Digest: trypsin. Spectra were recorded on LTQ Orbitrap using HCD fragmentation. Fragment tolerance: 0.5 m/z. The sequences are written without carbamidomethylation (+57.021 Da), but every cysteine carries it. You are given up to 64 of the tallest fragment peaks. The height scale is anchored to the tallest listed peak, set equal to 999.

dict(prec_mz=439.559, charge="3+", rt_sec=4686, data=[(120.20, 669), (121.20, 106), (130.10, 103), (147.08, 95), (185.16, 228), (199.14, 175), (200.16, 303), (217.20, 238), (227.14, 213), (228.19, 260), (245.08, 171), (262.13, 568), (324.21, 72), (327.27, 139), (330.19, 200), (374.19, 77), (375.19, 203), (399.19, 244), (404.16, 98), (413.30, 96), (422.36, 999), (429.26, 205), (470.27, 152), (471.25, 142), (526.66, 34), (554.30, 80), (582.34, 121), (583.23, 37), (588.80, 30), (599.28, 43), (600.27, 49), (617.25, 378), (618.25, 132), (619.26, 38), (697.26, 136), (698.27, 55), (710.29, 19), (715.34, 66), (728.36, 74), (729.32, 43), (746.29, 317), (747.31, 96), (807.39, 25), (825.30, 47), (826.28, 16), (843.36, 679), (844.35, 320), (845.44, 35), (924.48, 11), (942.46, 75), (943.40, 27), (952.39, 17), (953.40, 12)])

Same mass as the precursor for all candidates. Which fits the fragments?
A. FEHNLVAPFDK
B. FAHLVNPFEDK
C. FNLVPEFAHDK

The answer is C, FNLVPEFAHDK. Matched b and y ions stand at 2 for A, 3 for B and 12 for C.

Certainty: almost certain
Annotated peaks: 147.08 y1; 399.19 y3; 200.16 y3^2; 470.27 y4; 617.25 y5; 746.29 y6; 843.36 y7; 422.36 y7^2; 942.46 y8; 375.19 b3; 130.10 y1-NH3; 599.28 y5-H2O; 600.27 y5-NH3; 728.36 y6-H2O; 825.30 y7-H2O; 413.30 y7-H2O^2; 554.30 b5-NH3; 245.08 b2-NH3 or y2-NH3; 262.13 y2 or b2; 120.20 Imm-F; 618.25 y5 iso1; 747.31 y6 iso1; 826.28 y7-H2O iso1; 844.35 y7 iso1; 943.40 y8 iso1